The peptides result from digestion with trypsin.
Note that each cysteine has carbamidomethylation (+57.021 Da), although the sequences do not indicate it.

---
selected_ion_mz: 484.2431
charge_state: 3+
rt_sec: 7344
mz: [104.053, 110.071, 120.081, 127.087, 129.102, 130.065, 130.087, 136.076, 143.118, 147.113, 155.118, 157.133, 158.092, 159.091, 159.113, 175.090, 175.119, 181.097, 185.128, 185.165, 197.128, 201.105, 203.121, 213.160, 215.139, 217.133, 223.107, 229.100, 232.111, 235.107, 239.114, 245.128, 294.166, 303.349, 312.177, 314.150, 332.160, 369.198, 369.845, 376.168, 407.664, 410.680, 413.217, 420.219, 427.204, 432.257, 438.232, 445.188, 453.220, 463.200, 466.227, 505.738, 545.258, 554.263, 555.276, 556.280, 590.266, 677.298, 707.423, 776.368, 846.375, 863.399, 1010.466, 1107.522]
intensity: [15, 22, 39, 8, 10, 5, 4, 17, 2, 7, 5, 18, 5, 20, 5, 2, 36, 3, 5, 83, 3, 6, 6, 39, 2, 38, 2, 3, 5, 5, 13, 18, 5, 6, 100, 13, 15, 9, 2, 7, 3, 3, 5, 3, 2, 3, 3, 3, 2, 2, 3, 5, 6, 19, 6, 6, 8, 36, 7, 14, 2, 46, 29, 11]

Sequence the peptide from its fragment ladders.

The neutral mass of the precursor (m/z 484.2431, 3+) is 1449.707 Da.

y ladder, starting at 19.018 for water plus a proton, read from the C-terminus:
y1 175.119: +156.101 = R
y2 312.177: +137.058 = H
y3 427.204: +115.027 = D
y4 590.266: +163.062 = Y
y5 677.298: +87.032 = S
y6 776.368: +99.070 = V
y7 863.399: +87.031 = S
y8 1010.466: +147.067 = F
y9 1107.522: +97.056 = P
Delta (MH+ - last y): 343.19 = an unresolved gap

What the steps support is <gap 343.19>PFSVSYDHR; they leave the rest open.

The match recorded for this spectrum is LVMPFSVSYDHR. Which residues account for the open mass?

Gap 343.19 -> LVM (343.193)
Whole peptide: calculated 1449.707 Da, measured 1449.707.

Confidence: 99%
Assignments: 104.053 Imm-M, 110.071 Imm-H, 120.081 Imm-F, 136.076 Imm-Y, 158.092 y1-NH3, 175.119 y1, 185.165 a2, 201.105 internal MP-CO, 213.160 b2, 217.133 internal PF-CO, 229.100 internal MP, 235.107 internal FS, 245.128 internal PF, 294.166 y2-H2O, 312.177 y2, 314.150 internal PFS-H2O, 332.160 internal PFS, 369.845 y9+++, 376.168 internal MPF, 427.204 y3, 463.200 internal MPFS, 505.738 y8++, 545.258 y9-H2O++, 554.263 y9++, 590.266 y4, 677.298 y5, 776.368 y6, 846.375 y7-NH3, 863.399 y7, 1010.466 y8, 1107.522 y9